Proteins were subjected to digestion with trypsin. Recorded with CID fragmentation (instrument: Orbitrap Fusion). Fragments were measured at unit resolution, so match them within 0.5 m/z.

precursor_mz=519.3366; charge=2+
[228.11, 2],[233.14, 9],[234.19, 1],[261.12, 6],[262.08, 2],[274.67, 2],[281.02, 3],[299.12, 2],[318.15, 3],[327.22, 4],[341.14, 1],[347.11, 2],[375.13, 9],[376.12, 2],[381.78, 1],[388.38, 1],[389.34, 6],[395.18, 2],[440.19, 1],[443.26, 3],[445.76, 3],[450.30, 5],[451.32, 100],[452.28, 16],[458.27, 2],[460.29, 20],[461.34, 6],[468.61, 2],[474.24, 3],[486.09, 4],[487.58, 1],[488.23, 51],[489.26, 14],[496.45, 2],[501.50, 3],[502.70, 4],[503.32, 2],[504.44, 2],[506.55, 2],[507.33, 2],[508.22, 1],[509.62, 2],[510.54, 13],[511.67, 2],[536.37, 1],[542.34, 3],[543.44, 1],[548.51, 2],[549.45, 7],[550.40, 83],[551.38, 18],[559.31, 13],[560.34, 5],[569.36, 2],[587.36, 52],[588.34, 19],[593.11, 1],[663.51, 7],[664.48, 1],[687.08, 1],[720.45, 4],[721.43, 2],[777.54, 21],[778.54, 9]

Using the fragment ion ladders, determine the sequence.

Given a precursor m/z of 519.3366 and a charge of 2+, the neutral mass equals 1036.659 Da.

Reading from the C-terminal end, the y series starts at water plus a proton (19.018):
y1 451.32: +432.30 = K(+304.21)
y2 550.40: +99.08 = V
y3 663.51: +113.11 = L/I
y4 720.45: +56.94 = G
y5 777.54: +57.09 = G
Mass difference, last y ion to MH+: 260.13 = possibly E + M, or F + L/I, or L/I + M(+15.99), or P + Y (order not shown)

Reading from the N-terminal end, the b series starts at a proton (1.007):
b2 261.12: +260.11 = possibly E + M, or F + L/I, or L/I + M(+15.99), or P + Y (order not shown)
b3 318.15: +57.03 = G
b4 375.13: +56.98 = G
b5 488.23: +113.10 = L/I
b6 587.36: +99.13 = V
Taking water and the last b ion from MH+ leaves 432.30 = K(+304.21)

Partial sequence: (260.11 Da)GGLVK[TMTpro]. I and L are not distinguished.

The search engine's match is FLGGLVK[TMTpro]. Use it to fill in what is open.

FL accounts for the 260.11 gap (calc. 260.152).
Calculated mass 1036.661 Da; observed 1036.659 Da.

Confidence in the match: 0.99
What each peak is: 233.14 [a2] | 261.12 [b2] | 318.15 [b3] | 375.13 [b4] | 376.12 [b4 13C] | 389.34 [y5 2+] | 445.76 [y6 2+] | 451.32 [y1] | 452.28 [y1 13C] | 460.29 [a5] | 488.23 [b5] | 489.26 [b5 13C] | 510.54 [precursor-H2O 2+] | 550.40 [y2] | 551.38 [y2 13C] | 587.36 [b6] | 588.34 [b6 13C] | 663.51 [y3] | 664.48 [y3 13C] | 720.45 [y4] | 721.43 [y4 13C] | 777.54 [y5] | 778.54 [y5 13C]